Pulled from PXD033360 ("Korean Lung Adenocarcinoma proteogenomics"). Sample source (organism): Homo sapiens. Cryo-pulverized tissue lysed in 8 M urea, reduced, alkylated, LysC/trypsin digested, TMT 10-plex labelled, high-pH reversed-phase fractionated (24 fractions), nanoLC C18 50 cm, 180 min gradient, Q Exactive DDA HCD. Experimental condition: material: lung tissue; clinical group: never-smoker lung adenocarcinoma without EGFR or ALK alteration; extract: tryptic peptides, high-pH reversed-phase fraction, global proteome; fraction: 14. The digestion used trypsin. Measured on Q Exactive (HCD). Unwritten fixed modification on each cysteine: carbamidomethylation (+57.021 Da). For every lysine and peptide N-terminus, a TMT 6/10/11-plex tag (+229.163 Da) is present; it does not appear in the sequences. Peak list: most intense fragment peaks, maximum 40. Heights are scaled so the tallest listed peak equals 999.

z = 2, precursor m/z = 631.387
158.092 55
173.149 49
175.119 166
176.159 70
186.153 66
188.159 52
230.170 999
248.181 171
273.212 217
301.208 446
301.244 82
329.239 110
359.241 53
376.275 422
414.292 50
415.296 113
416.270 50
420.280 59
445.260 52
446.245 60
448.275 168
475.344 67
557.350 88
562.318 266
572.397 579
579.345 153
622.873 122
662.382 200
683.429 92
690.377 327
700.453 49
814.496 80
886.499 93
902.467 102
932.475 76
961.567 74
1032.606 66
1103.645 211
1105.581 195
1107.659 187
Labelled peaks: 230.170 cleaved tag | 273.212 a1 | 301.208 b1 | 376.275 y1 | 420.280 a2 | 448.275 b2 | 475.344 y2 | 562.318 b3 | 572.397 y3 | 622.873 parent-NH3++ | 662.382 a4 | 683.429 y4-NH3 | 690.377 b4 | 700.453 y4 | 814.496 y5 | 886.499 b6 | 961.567 y6
Sequence: AFNQPVK
Conf.: secure, 99%
Alternative assignments: none close
Mods: only the fixed ones; Molecular formula: C53[13C]8H98N12[15N]2O14; Cleavages seen: 6 of 6; Species: Homo sapiens; Measured neutral mass: 1260.759 Da